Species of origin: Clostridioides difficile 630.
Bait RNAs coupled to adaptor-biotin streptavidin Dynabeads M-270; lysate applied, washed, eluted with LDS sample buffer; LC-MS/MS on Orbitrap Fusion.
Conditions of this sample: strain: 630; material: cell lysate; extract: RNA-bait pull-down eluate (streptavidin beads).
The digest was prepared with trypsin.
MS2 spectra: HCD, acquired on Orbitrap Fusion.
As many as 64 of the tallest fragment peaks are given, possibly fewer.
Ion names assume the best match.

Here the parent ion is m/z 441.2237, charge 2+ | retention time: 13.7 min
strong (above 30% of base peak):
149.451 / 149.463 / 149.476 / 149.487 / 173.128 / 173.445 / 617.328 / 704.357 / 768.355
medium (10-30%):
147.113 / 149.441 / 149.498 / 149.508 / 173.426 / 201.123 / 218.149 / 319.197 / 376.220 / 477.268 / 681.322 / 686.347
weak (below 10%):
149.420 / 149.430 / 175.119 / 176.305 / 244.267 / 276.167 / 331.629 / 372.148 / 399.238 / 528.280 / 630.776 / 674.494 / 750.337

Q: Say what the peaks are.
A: 147.113 = y1, 173.128 = a2, 201.123 = b2, 218.149 = y2, 319.197 = y3, 376.220 = y4, 477.268 = y5, 617.328 = y7-CH4SO, 681.322 = y7, 704.357 = y8-CH4SO, 750.337 = y8-H2O, 768.355 = y8

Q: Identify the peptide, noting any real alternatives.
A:
* LSGM(ox)TGTAK (0.99)

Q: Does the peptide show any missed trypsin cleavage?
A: The peptide contains none.

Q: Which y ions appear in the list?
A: y1, y2, y3, y4, y5, y7 and y8.

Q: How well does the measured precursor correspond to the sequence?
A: Compared with the calculated m/z (441.2235), the error amounts to +0.5 ppm.

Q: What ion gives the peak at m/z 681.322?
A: The identity of the m/z 681.322 peak is y7: the last 7 residues (GMTGTAK), charge 1+.